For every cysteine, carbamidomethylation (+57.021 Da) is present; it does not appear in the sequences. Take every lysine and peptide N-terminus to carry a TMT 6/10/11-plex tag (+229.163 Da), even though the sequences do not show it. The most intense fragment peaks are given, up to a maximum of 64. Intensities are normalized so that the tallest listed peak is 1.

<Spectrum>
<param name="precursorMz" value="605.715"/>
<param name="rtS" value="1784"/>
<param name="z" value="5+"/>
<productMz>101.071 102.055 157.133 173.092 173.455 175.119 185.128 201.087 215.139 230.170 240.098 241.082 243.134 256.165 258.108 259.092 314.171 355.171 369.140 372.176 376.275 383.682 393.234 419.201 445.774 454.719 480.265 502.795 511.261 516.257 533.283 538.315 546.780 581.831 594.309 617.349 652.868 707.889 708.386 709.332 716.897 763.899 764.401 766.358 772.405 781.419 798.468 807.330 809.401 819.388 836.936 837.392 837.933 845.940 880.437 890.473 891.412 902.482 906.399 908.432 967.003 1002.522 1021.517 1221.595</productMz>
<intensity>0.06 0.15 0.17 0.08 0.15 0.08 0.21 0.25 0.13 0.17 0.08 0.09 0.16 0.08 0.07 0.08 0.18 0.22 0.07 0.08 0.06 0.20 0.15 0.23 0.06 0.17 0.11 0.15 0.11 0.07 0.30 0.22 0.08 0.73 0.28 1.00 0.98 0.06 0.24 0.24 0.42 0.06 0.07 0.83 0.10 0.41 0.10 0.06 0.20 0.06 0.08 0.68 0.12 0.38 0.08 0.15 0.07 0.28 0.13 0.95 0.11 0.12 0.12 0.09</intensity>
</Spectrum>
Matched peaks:
* 175.119 = y1 +R
* 533.283 = y4 +PNF
* 445.774 = y5 2+ +K
* 502.795 = y6 2+ +N
* 538.315 = y7 2+ +A
* 581.831 = y8 2+ +S
* 617.349 = y9 2+ +A
* 652.868 = y10 2+ +A
* 716.897 = y11 2+ +Q
* 781.419 = y12 2+ +E
* 845.940 = y13 2+ +E
* 902.482 = y14 2+ +L
* 967.003 = y15 2+ +E
* 1002.522 = y16 2+ +A
* 393.234 = b1 +Y
* 480.265 = b2 +S
* 594.309 = b3 +N
* 709.332 = b4 +D
* 766.358 = b5 +G
* 837.392 = b6 +A
* 908.432 = b7 +A
* 1021.517 = b8 +L
* 1221.595 = b10 +AE
* 419.201 = y3-NH3
* 516.257 = y4-NH3
* 707.889 = y11-H2O 2+
* 708.386 = y11-NH3 2+
* 836.936 = y13-H2O 2+
* 819.388 = b6-H2O
* 891.412 = b7-NH3
* 809.401 = a6
* 880.437 = a7
* 157.133 = internal-AL-CO
* 173.092 = internal-AE-CO
* 185.128 = internal-AL
* 201.087 = internal-AE
* 215.139 = internal-EL-CO
* 240.098 = internal-EQ-H2O
* 241.082 = internal-EE-H2O
* 243.134 = internal-EL
* 256.165 = internal-AAL
* 258.108 = internal-EQ
* 259.092 = internal-EE
* 314.171 = internal-LAE
* 372.176 = internal-ELE
* 101.071 = Q immonium
* 102.055 = E immonium
* 230.170 = tag ion
Proposed peptides:
#1 YSNDGAALAELEEQAASANKPNFR (prob. 99%)
Mods: only the fixed ones
Elemental formula: C125[13C]8H208N34[15N]2O44
Explained intensity: 86%
Bonds covered: 21 of 23
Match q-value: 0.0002
Protein match: A-kinase anchor protein 4 (AKAP4, Q5JQC9)
Position in protein: 714-737
Organism: Homo sapiens
Precursor neutral mass: 3023.539 Da
Residues the ladder does not order: P21-F23

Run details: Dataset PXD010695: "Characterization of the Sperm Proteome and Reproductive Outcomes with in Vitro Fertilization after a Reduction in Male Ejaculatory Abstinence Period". The sample was obtained from Homo sapiens. The sample: material: sperm from semen; clinical group: normal. The sample was digested using trypsin. Spectra were recorded on Orbitrap Fusion using HCD fragmentation.